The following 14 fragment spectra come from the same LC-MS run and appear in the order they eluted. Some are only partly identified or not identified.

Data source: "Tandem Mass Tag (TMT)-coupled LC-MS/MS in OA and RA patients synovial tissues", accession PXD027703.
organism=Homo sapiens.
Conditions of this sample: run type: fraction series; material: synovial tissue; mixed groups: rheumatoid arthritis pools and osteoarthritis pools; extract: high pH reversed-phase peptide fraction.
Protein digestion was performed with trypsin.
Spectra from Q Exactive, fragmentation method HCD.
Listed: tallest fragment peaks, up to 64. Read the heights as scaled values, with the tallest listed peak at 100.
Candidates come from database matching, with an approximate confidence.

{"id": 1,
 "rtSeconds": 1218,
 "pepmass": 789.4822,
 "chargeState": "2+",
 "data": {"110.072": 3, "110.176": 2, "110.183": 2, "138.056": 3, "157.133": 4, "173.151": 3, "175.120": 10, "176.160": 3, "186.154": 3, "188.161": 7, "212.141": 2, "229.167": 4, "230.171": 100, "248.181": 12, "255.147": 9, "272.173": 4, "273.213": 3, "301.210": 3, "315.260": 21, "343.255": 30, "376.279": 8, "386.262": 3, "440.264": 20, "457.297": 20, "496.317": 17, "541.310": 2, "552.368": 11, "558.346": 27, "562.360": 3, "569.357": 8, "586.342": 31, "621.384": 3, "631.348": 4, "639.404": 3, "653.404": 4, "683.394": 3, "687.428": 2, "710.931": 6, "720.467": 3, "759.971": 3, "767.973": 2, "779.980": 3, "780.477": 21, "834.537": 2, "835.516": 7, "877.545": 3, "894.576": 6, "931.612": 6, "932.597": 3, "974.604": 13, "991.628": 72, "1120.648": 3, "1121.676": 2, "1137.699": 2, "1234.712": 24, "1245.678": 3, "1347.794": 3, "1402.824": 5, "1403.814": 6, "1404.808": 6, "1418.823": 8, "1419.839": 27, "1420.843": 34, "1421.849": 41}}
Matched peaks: 230.17 -> tag ion, 991.63 -> y7, 586.34 -> b3, 343.26 -> b1, 558.35 -> a3, 1234.71 -> y9, 315.26 -> a1, 780.48 -> precursor-17^2+, 440.26 -> y4, 457.30 -> b2, 496.32 -> y7^2+, 974.60 -> y7-17, 552.37 -> internal PPK(tmt), 175.12 -> y1, 255.15 -> y2-17, 569.36 -> b6^2+, 894.58 -> y6, 653.40 -> b8^2+, 272.17 -> y2, 720.47 -> internal PPK(tmt)PA, 683.39 -> b4, 877.55 -> y6-17, 779.98 -> precursor-18^2+, 1137.70 -> b6
Proposed sequence: (tmt)-INEPPK(tmt)PAPR at M+1
Confidence: almost certain
Formula: C66[13C]8H123N17[15N]2O18

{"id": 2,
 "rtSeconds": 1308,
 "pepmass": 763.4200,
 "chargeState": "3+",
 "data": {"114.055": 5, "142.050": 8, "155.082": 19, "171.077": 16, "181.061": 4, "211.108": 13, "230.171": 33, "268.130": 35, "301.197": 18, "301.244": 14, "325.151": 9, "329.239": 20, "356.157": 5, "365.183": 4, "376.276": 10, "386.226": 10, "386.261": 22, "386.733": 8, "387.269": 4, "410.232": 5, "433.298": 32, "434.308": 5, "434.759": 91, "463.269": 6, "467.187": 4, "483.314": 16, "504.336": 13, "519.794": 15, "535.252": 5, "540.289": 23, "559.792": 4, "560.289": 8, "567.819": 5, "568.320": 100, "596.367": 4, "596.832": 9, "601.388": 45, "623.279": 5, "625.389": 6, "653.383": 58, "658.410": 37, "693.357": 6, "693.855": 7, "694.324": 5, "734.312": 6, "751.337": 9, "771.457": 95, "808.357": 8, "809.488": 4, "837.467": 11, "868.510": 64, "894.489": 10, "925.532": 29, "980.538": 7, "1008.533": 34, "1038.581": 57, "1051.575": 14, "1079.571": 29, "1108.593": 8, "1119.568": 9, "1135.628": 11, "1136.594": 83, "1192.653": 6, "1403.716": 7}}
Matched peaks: 568.32 -> y10^2+, 771.46 -> y6, 434.76 -> y7^2+, 868.51 -> y7, 1038.58 -> y9, 601.39 -> y4, 658.41 -> y5, 268.13 -> internal GPP(ox), 230.17 -> tag ion, 433.30 -> y2, 925.53 -> y8, 155.08 -> internal GP, 301.20 -> y4^2+, 171.08 -> internal P(ox)G, 519.79 -> y9^2+, 504.34 -> y3, 211.11 -> internal PP(ox), 1135.63 -> y10, 376.28 -> y1, 325.15 -> internal GPP(ox)G, 596.83 -> y11^2+, 463.27 -> y8^2+, 1192.65 -> y11, 535.25 -> internal PP(ox)GPP(ox)G, 365.18 -> internal PP(ox)GP
Proposed sequence: (tmt)-TGPP(ox)GPSGISGPP(ox)GPP(ox)GPAGK(tmt)
Confidence: more likely than not
Lower-ranked matches: (tmt)-TGP(ox)PGPSGISGPP(ox)GPP(ox)GPAGK(tmt) [less likely]

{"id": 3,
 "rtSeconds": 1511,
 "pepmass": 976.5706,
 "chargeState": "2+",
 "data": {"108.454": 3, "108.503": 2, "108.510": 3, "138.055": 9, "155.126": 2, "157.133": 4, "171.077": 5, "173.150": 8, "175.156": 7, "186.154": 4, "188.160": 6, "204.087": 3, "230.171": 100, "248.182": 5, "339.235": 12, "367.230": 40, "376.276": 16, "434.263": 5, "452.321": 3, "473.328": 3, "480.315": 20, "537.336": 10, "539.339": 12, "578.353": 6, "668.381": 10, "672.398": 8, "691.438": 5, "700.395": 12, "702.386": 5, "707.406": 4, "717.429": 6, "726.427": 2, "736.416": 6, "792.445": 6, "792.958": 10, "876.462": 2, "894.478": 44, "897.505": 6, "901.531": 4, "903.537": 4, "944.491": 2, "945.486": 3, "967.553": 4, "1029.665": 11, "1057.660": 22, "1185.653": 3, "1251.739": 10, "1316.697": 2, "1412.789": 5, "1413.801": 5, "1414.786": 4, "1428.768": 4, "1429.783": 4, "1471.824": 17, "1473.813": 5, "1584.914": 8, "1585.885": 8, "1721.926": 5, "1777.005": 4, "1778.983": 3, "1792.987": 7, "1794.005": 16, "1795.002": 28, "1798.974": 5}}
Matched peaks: 230.17 -> tag ion, 894.48 -> y5, 367.23 -> b1, 1057.66 -> b5, 480.32 -> b2, 1471.82 -> y8, 376.28 -> y1, 700.40 -> b4, 539.34 -> y2, 339.24 -> a1, 1029.67 -> a5, 792.96 -> y9^2+, 537.34 -> b3, 668.38 -> y3, 1251.74 -> y6, 1584.91 -> y9, 578.35 -> internal GYK(tmt), 736.42 -> y8^2+, 1413.80 -> b8 isotope, 1412.79 -> b8, 691.44 -> internal LGYK(tmt), 1414.79 -> y7, 967.55 -> precursor-17^2+, 452.32 -> a2, 876.46 -> y5-18
Proposed sequence: (tmt)-HLGYK(tmt)PEEYK(tmt) at M+1
Confidence: almost certain
Formula: C83[13C]12H146N17[15N]3O23

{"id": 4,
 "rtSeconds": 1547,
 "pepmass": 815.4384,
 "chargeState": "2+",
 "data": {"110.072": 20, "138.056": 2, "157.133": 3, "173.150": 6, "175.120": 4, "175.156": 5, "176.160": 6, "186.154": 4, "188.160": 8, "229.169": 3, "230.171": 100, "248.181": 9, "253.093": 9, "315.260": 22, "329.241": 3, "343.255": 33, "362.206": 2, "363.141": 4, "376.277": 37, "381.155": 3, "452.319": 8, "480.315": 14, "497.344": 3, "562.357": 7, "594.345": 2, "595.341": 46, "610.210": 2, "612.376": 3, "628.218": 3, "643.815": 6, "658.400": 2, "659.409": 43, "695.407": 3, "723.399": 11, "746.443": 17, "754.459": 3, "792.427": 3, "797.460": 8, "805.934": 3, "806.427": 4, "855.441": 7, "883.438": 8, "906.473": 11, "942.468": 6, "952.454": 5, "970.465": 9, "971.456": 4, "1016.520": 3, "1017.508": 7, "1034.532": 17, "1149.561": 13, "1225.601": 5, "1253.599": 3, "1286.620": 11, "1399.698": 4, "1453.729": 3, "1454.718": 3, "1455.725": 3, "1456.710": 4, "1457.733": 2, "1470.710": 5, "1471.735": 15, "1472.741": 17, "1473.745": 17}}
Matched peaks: 230.17 -> tag ion, 595.34 -> b3, 659.41 -> y3, 376.28 -> y1, 343.26 -> b1, 315.26 -> a1, 110.07 -> imm H, 746.44 -> y4, 1034.53 -> y6, 480.32 -> b2, 1149.56 -> y7, 723.40 -> b4, 1286.62 -> y8, 906.47 -> y5, 970.47 -> b6, 253.09 -> internal HD, 883.44 -> b5, 452.32 -> a2, 1017.51 -> y6-17, 562.36 -> y2, 855.44 -> a5, 942.47 -> a6, 643.82 -> y8^2+, 1225.60 -> a8, 952.45 -> b6-18, 806.43 -> precursor-17^2+, 1016.52 -> y6-18, 1253.60 -> b8, 695.41 -> a4, 381.16 -> internal HDQ, 805.93 -> precursor-18^2+, 362.21 -> b4^2+
Proposed sequence: (tmt)-LHDQC(cam)SPWK(tmt) at M+1
Confidence: almost certain
Formula: C67[13C]8H115N17[15N]2O19S

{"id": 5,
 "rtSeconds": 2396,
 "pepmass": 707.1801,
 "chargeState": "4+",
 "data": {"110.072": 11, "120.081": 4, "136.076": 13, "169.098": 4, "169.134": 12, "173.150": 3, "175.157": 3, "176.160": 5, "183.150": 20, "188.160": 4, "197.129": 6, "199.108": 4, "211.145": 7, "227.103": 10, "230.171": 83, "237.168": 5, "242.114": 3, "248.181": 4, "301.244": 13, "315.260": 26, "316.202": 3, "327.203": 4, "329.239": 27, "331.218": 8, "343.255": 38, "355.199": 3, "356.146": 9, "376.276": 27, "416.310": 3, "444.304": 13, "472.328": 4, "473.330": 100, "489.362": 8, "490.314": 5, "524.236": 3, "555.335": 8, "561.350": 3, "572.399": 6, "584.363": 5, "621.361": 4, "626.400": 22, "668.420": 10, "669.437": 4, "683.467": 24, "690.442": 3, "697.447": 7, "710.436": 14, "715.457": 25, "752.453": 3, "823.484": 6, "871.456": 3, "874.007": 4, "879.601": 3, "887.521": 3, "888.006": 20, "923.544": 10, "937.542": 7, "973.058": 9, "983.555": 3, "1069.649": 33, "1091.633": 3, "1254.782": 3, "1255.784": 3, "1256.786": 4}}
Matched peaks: 473.33 -> y2, 230.17 -> tag ion, 329.24 -> b1, 376.28 -> y1, 683.47 -> y4, 183.15 -> internal LP-28, 888.01 -> b12^2+, 710.44 -> b9^2+, 301.24 -> a1, 169.13 -> internal PV-28, 668.42 -> b4, 227.10 -> internal PE, 923.54 -> internal PELPEK(tmt), 356.15 -> internal PEE, 973.06 -> b14^2+, 555.34 -> b3, 211.15 -> internal LP, 697.45 -> internal LPEK(tmt), 937.54 -> b13^2+, 823.48 -> b11^2+, 197.13 -> internal PV, 584.36 -> internal PEK(tmt), 237.17 -> y2^2+, 199.11 -> internal PE-28, 169.10 -> internal PA, 524.24 -> internal PAPEE, 752.45 -> internal PEK(tmt)PA
Proposed sequence: (tmt)-VPELPEK(tmt)PAPEEVAPVPIPK(tmt) at M+2
Confidence: almost certain
Formula: C124[13C]12H222N25[15N]3O35

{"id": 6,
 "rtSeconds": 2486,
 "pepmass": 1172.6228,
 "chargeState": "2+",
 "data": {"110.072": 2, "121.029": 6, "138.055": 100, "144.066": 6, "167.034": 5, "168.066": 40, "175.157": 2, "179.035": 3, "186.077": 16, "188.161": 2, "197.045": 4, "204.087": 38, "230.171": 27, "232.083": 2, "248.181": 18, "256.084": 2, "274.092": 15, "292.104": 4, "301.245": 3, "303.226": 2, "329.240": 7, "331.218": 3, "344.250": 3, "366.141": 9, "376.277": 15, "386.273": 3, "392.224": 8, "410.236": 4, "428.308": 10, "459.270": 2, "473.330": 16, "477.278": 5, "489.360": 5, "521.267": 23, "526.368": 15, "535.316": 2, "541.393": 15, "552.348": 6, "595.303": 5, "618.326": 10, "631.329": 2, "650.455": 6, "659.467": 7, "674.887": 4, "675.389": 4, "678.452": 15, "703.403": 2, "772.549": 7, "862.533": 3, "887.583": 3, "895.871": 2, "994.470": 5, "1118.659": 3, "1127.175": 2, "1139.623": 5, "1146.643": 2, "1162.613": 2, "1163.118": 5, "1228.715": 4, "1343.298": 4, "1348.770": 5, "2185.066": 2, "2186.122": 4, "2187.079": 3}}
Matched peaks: 230.17 -> tag ion, 376.28 -> y1, 994.47 -> b8, 1163.12 -> precursor-17^2+, 1348.77 -> y9, 675.39 -> y9^2+ isotope, 674.89 -> y9^2+, 862.53 -> y5, 331.22 -> b1, 303.23 -> a1, 1162.61 -> precursor-18^2+, 535.32 -> b3
Proposed sequence: (tmt)-TFGSGEADC(cam)GLRPLFEK(tmt) at M+2
Confidence: about even

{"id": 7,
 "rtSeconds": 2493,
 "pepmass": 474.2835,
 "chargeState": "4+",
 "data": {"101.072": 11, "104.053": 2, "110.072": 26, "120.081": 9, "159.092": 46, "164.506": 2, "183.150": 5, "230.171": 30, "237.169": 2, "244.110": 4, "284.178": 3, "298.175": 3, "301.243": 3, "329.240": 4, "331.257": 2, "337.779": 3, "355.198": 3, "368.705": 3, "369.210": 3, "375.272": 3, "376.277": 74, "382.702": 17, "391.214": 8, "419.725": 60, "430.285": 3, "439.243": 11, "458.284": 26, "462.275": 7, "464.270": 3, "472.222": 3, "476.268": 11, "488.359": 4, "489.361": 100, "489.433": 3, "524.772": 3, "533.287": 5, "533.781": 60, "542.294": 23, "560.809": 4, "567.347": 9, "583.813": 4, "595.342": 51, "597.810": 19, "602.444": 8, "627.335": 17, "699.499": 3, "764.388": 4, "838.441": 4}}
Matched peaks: 489.36 -> y2, 376.28 -> y1, 419.73 -> b5^2+, 533.78 -> b7^2+, 595.34 -> b3, 159.09 -> imm W, 230.17 -> tag ion, 110.07 -> imm H, 458.28 -> b2, 597.81 -> b8^2+, 101.07 -> imm Q, 476.27 -> b6^2+, 567.35 -> a3, 602.44 -> y3, 391.21 -> b4^2+, 329.24 -> b1, 838.44 -> b5, 244.11 -> internal WG, 301.24 -> a1, 298.18 -> b3^2+, 472.22 -> internal WGLD, 524.77 -> b7-18^2+, 430.29 -> a2, 699.50 -> y4
Proposed sequence: (tmt)-VEHWGLDQPLLK(tmt) at M+1
Confidence: almost certain
Formula: C83[13C]8H143N19[15N]2O22

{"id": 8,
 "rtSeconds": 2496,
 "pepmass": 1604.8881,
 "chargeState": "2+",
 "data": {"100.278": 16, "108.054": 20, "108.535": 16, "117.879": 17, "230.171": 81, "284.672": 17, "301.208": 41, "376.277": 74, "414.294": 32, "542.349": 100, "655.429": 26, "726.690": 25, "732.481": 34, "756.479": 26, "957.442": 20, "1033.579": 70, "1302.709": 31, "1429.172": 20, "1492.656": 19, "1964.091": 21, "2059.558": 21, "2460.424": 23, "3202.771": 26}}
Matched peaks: 542.35 -> b3, 230.17 -> tag ion, 376.28 -> y1, 1033.58 -> b7, 301.21 -> b1, 732.48 -> y5, 414.29 -> b2, 1302.71 -> y10, 655.43 -> b4, 756.48 -> b5
Proposed sequence: (tmt)-AIQLTYNPDESSK(tmt)PNMIDAATLK(tmt) at M+1
Confidence: highly likely
Formula: C133[13C]12H238N31[15N]3O44S

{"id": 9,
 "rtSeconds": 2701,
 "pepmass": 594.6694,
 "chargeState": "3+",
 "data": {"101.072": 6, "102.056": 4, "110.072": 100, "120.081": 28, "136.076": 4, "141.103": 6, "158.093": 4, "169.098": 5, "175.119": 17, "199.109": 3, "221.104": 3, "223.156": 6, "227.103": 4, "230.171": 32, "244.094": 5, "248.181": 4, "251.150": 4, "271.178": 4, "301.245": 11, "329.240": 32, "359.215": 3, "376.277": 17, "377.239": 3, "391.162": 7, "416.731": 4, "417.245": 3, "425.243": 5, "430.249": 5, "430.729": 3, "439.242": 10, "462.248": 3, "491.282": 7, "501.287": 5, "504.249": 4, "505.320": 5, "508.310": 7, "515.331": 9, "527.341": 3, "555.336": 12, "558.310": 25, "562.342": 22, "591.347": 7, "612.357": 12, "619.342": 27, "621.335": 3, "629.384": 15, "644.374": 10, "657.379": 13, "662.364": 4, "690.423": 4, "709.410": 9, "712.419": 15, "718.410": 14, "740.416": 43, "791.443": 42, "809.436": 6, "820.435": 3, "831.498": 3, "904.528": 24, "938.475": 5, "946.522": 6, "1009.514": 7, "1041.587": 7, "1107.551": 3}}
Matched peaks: 110.07 -> imm H, 740.42 -> b5, 791.44 -> y6, 329.24 -> b1, 230.17 -> tag ion, 120.08 -> imm F, 904.53 -> y7, 175.12 -> y1, 712.42 -> a5, 612.36 -> b4, 555.34 -> b3, 301.25 -> a1, 644.37 -> y5, 439.24 -> b6^2+, 515.33 -> y4, 391.16 -> internal FEN, 1041.59 -> y8, 101.07 -> imm Q, 223.16 -> internal HL-28, 244.09 -> internal EN, 251.15 -> internal HL, 102.06 -> imm E, 271.18 -> y2-17, 227.10 -> internal PE, 158.09 -> y1-17, 504.25 -> internal LFEN, 430.73 -> b6-17^2+, 199.11 -> internal PE-28, 527.34 -> a3
Proposed sequence: (tmt)-VPEGQHLFENLLR at M+1
Confidence: almost certain
Formula: C78[13C]4H130N21[15N]O22

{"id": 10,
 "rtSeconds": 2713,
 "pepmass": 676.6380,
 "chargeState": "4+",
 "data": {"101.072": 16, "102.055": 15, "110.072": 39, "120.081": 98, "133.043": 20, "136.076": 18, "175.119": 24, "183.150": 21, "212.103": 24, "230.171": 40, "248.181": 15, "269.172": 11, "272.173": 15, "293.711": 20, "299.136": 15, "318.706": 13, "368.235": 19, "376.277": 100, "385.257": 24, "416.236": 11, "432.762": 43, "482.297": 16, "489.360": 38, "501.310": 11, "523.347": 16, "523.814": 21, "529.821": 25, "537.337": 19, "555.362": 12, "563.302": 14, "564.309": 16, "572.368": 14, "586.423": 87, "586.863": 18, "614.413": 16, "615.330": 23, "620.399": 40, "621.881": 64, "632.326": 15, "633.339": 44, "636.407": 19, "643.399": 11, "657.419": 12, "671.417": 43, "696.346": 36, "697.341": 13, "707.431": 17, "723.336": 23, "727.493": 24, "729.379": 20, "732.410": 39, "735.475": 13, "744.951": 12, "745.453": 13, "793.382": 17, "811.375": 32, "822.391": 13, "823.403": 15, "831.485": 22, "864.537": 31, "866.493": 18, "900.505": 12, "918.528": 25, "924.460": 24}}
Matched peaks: 376.28 -> y1, 120.08 -> imm F, 621.88 -> b10^2+, 671.42 -> b11^2+, 230.17 -> tag ion, 110.07 -> imm H, 489.36 -> y2, 529.82 -> b8^2+, 727.49 -> b5, 293.71 -> y3^2+, 866.49 -> b14^2+, 101.07 -> imm Q, 614.41 -> b4, 102.06 -> imm E, 745.45 -> b12^2+ isotope, 744.95 -> b12^2+, 501.31 -> b7^2+
Proposed sequence: (tmt)-VTIALHHGLAVFQDEGAEPLK(tmt)
Confidence: almost certain
Formula: C118[13C]8H201N29[15N]2O34

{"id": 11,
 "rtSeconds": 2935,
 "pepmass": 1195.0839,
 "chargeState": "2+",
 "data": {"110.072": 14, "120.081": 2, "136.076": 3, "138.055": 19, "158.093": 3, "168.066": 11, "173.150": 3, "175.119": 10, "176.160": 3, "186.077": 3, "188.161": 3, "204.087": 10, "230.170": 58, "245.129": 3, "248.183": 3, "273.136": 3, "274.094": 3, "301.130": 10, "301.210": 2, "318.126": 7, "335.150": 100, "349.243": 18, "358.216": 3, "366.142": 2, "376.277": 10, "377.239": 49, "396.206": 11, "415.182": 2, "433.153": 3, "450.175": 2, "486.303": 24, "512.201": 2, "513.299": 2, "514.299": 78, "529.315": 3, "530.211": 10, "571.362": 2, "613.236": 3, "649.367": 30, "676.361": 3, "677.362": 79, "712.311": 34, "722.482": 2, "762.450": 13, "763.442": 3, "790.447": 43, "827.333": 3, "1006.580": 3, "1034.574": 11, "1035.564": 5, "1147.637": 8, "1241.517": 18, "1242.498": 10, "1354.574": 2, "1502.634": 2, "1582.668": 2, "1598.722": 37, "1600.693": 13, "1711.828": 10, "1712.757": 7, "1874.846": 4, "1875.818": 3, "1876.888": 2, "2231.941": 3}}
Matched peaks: 335.15 -> y2, 677.36 -> b3, 514.30 -> b2, 230.17 -> tag ion, 377.24 -> b1, 790.45 -> b4, 1598.72 -> y13, 712.31 -> y5, 649.37 -> a3, 486.30 -> a2, 1241.52 -> y10, 349.24 -> a1, 110.07 -> imm H, 762.45 -> a4, 1034.57 -> b6, 175.12 -> y1, 1711.83 -> y14, 530.21 -> internal PSTED, 301.13 -> internal HY, 1147.64 -> b7, 318.13 -> y2-17, 1874.85 -> y15, 158.09 -> y1-17, 1006.58 -> a6, 273.14 -> internal HY-28, 358.22 -> internal LPF, 136.08 -> imm Y, 245.13 -> internal PF, 613.24 -> y4, 433.15 -> y3-17, 827.33 -> y6, 1354.57 -> y11, 415.18 -> internal PSTE, 120.08 -> imm F, 450.18 -> y3
Proposed sequence: (tmt)-FHYLPFLPSTEDVYDC(cam)R at M+1
Confidence: almost certain
Formula: C108[13C]4H159N24[15N]O31S

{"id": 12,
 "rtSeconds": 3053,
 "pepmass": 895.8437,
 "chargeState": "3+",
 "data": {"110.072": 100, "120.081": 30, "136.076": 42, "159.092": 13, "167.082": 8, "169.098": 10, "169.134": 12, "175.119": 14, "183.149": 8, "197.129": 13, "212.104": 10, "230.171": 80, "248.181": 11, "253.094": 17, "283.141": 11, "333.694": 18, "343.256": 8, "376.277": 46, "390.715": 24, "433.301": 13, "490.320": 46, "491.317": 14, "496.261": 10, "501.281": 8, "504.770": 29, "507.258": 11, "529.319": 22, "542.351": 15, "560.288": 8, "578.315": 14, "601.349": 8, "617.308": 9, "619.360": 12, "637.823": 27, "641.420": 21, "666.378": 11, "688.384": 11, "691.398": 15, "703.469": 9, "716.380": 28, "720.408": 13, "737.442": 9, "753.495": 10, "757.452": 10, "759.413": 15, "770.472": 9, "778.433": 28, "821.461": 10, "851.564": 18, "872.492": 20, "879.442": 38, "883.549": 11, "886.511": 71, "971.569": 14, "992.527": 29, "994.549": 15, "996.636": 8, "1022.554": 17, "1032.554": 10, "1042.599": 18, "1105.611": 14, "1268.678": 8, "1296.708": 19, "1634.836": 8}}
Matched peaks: 110.07 -> imm H, 230.17 -> tag ion, 376.28 -> y1, 120.08 -> imm F, 872.49 -> b6, 1042.60 -> b8, 759.41 -> b5, 971.57 -> b7, 619.36 -> y9-18^2+, 688.38 -> b4, 821.46 -> y13^2+, 703.47 -> y4, 601.35 -> b3
Proposed sequence: (tmt)-EELSALVAPAFAHTSQVLVDK(tmt) at M+2
Confidence: more likely than not

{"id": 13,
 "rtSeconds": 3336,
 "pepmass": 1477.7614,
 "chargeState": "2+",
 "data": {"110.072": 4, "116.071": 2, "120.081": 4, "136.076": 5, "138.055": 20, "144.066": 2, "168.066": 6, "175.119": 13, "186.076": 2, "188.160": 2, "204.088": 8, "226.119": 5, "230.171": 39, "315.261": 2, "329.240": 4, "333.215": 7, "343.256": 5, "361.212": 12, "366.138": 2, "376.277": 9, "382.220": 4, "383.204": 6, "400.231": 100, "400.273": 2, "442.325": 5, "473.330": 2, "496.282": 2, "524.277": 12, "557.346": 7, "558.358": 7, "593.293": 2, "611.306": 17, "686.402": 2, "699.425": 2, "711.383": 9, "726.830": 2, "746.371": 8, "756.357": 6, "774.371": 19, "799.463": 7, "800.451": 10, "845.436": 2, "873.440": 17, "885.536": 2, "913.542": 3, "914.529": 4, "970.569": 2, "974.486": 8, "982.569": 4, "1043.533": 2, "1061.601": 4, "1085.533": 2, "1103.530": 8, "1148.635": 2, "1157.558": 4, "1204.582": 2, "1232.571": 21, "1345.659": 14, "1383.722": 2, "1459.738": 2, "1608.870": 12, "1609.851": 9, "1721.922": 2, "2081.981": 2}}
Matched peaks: 400.23 -> y3, 230.17 -> tag ion, 1232.57 -> b8, 774.37 -> b4, 611.31 -> b3, 873.44 -> b5, 1345.66 -> b9, 175.12 -> y1, 1608.87 -> y14, 361.21 -> b1, 524.28 -> b2, 711.38 -> y6, 746.37 -> a4, 1103.53 -> b7, 974.49 -> b6, 333.22 -> a1, 383.20 -> y3-17, 756.36 -> b4-18, 226.12 -> internal PQ, 136.08 -> imm Y, 1157.56 -> y10, 382.22 -> y3-18, 120.08 -> imm F, 496.28 -> a2, 1721.92 -> y15, 1383.72 -> y12, 1043.53 -> y9, 1085.53 -> b7-18, 1204.58 -> a8, 593.29 -> b3-18
Proposed sequence: (tmt)-MYSYVTEELPQLINANFPVDPQR at M+1
Confidence: almost certain
Formula: C131[13C]4H206N31[15N]O40S

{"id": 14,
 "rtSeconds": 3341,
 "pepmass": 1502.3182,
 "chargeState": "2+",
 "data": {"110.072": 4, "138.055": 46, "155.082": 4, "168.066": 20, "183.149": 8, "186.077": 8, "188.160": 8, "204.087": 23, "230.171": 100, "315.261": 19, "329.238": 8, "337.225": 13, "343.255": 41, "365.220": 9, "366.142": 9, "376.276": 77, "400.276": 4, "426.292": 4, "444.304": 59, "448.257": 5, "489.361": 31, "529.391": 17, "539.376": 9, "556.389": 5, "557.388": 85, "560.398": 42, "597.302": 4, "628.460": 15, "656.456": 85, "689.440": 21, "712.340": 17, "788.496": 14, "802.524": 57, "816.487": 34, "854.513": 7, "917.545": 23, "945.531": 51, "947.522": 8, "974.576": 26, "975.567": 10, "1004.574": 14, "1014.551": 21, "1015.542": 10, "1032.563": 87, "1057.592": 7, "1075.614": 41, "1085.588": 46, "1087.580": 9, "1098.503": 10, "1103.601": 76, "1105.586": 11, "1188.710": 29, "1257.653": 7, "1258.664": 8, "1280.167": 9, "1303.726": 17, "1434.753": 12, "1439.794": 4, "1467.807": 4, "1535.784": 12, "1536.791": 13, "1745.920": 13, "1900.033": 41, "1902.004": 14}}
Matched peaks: 230.17 -> tag ion, 1032.56 -> b7, 557.39 -> b3, 656.46 -> b4, 376.28 -> y1, 1103.60 -> b8, 444.30 -> b2, 802.52 -> y5, 945.53 -> b6, 1085.59 -> b8-18, 560.40 -> y3, 1900.03 -> y16, 343.26 -> b1, 1075.61 -> y8, 816.49 -> b5, 489.36 -> y2, 1188.71 -> y9, 974.58 -> y7, 917.55 -> y6, 1014.55 -> b7-18, 689.44 -> y4, 315.26 -> a1, 529.39 -> a3, 1303.73 -> y10, 628.46 -> a4, 788.50 -> a5, 539.38 -> b3-18, 1280.17 -> y22^2+, 365.22 -> internal PGPI, 1467.81 -> b12, 155.08 -> internal PG, 426.29 -> b2-18
Proposed sequence: (tmt)-LTLVC(cam)ESAPGPITMDLTGDLEALK(tmt) at M+1
Confidence: almost certain
Formula: C126[13C]8H226N28[15N]2O42S2